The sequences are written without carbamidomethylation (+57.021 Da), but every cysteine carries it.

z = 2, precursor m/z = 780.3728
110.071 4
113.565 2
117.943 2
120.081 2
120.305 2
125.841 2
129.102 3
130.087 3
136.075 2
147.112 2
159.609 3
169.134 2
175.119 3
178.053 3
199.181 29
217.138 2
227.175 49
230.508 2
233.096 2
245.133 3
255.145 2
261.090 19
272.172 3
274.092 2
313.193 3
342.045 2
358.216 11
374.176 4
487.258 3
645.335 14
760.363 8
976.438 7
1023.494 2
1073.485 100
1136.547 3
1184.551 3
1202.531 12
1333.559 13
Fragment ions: 175.12 = y1 +R, 272.17 = y2 +P, 645.34 = y6, 760.36 = y7 +D, 976.44 = y9 +TD, 1073.49 = y10 +P, 1202.53 = y11 +E, 1333.56 = y12 +M, 227.18 = b2 +LL, 358.22 = b3 +M, 487.26 = b4 +E, 255.15 = y2-NH3, 199.18 = a2, 217.14 = LM-CO internal, 233.10 = ME-CO internal, 245.13 = LM internal, 261.09 = ME internal, 374.18 = LME internal
Potential peptides:
1) LLMEPTDDGNTTPR (0.99)
Molecular formula: C64H106N18O25S; Theoretical neutral mass: 1558.7297 Da; Precursor error: +0.8 ppm; Backbone bonds with an ion: 8 of 13; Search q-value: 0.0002; Precursor neutral mass: 1558.731 Da; Stretches of unproven order: T6-D7, G9-T12

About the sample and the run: The material is from Homo sapiens. Experimental condition: material: cerebrospinal fluid. Proteolysis was carried out with trypsin. Run on Q Exactive. The software merged each recognised isotope cluster into one peak at charge 1.